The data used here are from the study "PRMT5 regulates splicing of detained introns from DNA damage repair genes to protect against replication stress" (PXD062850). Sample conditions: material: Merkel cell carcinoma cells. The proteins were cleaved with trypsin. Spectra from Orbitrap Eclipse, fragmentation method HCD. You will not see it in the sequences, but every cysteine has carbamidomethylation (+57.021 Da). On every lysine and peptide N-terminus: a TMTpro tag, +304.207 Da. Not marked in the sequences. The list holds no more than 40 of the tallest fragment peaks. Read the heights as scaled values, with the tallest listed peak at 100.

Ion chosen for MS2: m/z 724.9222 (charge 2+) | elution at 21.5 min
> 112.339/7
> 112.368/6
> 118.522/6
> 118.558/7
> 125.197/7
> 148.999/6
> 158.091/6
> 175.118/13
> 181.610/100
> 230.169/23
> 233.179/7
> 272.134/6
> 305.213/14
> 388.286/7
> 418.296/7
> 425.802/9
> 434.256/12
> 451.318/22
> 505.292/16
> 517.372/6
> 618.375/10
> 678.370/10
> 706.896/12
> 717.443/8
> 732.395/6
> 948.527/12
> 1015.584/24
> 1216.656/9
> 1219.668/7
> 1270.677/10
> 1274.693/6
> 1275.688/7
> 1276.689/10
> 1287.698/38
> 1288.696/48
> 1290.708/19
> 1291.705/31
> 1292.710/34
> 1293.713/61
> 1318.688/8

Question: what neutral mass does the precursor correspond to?
Neutral mass = 2 × (m/z − 1.00728) = 1447.830 Da.

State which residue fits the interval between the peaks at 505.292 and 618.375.
For a gap of 113.083, the match is leucine or isoleucine (L/I), with residue mass 113.084.

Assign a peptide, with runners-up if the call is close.
EALVSSGVLNR (0.99)

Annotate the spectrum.
158.091 [y1-NH3], 175.118 [y1], 272.134 [y2-NH3], 305.213 [cleaved tag], 434.256 [b1], 505.292 [b2], 618.375 [b3], 717.443 [b4], 732.395 [y7], 948.527 [b7], 1015.584 [y10]

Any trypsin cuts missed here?
The peptide contains none.

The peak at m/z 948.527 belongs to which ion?
At m/z 948.527 the ion is b7, which denotes the first 7 residues (EALVSSG), charge 1+.

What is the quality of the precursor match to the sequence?
Error -1.4 ppm vs. calculated m/z 724.9232.

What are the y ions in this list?
y1, y7 and y10.